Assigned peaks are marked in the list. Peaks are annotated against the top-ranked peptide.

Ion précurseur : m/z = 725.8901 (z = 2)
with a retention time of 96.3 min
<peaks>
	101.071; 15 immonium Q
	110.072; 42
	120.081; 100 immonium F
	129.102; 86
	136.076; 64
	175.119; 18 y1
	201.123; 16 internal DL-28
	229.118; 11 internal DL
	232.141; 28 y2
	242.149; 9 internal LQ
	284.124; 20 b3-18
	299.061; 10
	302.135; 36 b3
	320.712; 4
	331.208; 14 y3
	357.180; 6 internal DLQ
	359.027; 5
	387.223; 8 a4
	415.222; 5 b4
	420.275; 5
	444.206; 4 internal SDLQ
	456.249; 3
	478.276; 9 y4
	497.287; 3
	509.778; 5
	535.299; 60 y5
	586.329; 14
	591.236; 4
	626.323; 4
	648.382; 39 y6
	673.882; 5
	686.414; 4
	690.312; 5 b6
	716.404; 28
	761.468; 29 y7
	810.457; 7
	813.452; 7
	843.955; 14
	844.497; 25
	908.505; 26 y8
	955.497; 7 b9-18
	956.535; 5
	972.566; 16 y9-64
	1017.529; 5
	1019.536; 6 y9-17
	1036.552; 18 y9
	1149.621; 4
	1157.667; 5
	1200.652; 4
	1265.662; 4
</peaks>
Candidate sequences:
1) VSDLQM[Oxidation]LLGFVGR, 0.99
Calculated monoisotopic mass: 1449.7650 Da
Explained intensity: 58%
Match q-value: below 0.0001
From protein: E3 SUMO-protein ligase PIAS4 (Pias4, Q9JM05)
Location: 17-29
Protein's organism: Mus musculus
Observed mass: 1449.766 Da
Order not shown by the fragments: V1-D3

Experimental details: The sample was obtained from Mus musculus. enzyme=trypsin. Acquired on Q Exactive HF-X with HCD.